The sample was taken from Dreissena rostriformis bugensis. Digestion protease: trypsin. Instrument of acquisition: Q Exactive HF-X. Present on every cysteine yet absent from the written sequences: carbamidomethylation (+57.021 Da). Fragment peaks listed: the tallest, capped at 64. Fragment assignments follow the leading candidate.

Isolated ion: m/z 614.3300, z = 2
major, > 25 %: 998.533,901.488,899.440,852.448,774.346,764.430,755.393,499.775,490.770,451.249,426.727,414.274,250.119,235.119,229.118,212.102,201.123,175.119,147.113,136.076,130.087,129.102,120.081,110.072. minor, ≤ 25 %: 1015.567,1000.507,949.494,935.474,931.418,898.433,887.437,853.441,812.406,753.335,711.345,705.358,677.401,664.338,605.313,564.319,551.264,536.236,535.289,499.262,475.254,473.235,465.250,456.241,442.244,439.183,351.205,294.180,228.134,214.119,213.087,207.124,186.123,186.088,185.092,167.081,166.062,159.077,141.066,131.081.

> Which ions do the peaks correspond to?
110.072 = imm(H), 120.081 = imm(F), 129.102 = y1-H2O, 130.087 = y1-NH3, 131.081 = a2, 141.066 = b2-H2O, 147.113 = y1, 159.077 = b2, 186.123 = internal-VN-CO, 201.123 = internal-SI, 207.124 = internal-PH-CO, 212.102 = b3-H2O, 214.119 = internal-VN, 235.119 = internal-PH, 294.180 = y2, 351.205 = y3, 442.244 = y8-H2O 2+, 451.249 = y8 2+, 465.250 = y4, 490.770 = y9-H2O 2+, 499.775 = y9 2+, 535.289 = y10 2+, 551.264 = b6, 564.319 = y5, 605.313 = precursor-H2O 2+, 664.338 = b7, 677.401 = y6, 764.430 = y7, 901.488 = y8, 998.533 = y9

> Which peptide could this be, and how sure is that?
ASAPHSIVNGFK (0.99)